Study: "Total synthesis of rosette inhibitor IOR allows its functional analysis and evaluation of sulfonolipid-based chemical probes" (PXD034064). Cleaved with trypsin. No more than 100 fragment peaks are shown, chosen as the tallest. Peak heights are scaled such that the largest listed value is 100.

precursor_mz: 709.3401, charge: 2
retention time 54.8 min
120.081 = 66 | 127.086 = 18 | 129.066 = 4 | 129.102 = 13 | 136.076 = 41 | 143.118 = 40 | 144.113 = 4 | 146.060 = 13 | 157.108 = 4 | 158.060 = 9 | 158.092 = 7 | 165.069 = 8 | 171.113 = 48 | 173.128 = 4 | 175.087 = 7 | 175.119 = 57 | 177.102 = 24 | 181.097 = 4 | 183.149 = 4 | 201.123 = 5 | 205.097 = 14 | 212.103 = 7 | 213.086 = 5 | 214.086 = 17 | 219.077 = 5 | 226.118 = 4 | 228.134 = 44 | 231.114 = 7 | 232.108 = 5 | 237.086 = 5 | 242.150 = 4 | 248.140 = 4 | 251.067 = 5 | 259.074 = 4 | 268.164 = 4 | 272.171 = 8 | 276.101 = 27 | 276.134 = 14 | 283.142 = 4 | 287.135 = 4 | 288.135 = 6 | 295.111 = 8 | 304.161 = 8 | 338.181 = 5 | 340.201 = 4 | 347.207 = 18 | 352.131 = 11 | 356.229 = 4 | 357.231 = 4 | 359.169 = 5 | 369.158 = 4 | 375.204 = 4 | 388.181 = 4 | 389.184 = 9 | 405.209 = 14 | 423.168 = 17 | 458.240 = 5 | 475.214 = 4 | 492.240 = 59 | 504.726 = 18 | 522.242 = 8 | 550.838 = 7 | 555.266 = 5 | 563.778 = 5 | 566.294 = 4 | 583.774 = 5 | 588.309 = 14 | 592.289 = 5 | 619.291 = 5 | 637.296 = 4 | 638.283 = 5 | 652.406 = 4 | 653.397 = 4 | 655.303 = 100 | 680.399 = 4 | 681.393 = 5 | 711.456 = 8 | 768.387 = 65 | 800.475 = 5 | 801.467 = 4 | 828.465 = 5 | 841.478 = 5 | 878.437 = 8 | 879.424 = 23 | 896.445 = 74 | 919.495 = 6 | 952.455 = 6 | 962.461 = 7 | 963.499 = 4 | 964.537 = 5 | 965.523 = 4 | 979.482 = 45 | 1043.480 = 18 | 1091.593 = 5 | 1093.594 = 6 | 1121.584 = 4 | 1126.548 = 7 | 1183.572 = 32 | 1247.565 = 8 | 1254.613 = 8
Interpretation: VAGFM[Oxidation]QLYSTER - high, 99%
Calculated monoisotopic mass: 1416.6708 Da
Cleavages seen: 10 of 11
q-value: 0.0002
Species: Salpingoeca rosetta
Residues whose order the peaks leave open: V1-A2
Annotated peaks: F immonium = 120.08, AG internal = 129.07, Y immonium = 136.08, a2 = 143.12, y1-H2O = 157.11, y1-NH3 = 158.09, b2 = 171.11, y1 = 175.12, GF-CO internal = 177.10, GF internal = 205.10, b3 = 228.13, QL internal = 242.15, M[Oxidation]Q internal = 276.10, AGF internal = 276.13, y2-NH3 = 287.14, FM[Oxidation] internal = 295.11, y2 = 304.16, a4 = 347.21, GFM[Oxidation] internal = 352.13, b4 = 375.20, y3-NH3 = 388.18, M[Oxidation]QL internal = 389.18, y3 = 405.21, FM[Oxidation]Q internal = 423.17, b5-CH4SO = 458.24, y4-NH3 = 475.21, y4 = 492.24, b5 = 522.24, y5-H2O = 637.30, y5-NH3 = 638.28, y5 = 655.30, y6 = 768.39, y7-H2O = 878.44, y7-NH3 = 879.42, y7 = 896.45, y8-CH4SO = 979.48, y8 = 1043.48, y9-CH4SO = 1126.55, y10-CH4SO = 1183.57, y10 = 1247.57, y11-CH4SO = 1254.61